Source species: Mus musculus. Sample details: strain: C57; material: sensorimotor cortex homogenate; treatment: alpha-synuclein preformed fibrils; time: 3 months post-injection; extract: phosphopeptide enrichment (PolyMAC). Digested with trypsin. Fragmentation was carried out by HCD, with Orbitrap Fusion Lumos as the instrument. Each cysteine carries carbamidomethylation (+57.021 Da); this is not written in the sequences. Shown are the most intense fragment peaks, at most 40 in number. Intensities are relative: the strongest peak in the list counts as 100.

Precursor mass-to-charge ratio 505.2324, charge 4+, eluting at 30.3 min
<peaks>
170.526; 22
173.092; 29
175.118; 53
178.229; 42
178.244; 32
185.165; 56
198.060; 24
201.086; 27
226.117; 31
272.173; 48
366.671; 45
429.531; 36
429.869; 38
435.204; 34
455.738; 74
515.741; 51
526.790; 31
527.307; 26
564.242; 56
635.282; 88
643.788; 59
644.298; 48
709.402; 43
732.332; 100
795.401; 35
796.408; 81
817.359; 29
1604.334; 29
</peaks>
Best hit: NKDERYDHLDPAEMER [90%]
Mods: none
Formula: C83H128N26O31S
Calculated mass: 2016.8960 Da
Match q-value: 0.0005
Taxon: Mus musculus
Measured neutral mass: 2016.900 Da
Order taken from the database: N1-D10, M14-E15
Interpreted peaks: {"y1": 175.118, "y3": 435.204, "y4": 564.242, "y5": 635.282, "y6": 732.332, "y6²⁺": 366.671, "b10²⁺": 643.788, "b10³⁺": 429.531, "b2-NH3": 226.117, "b10³⁺+i": 429.869}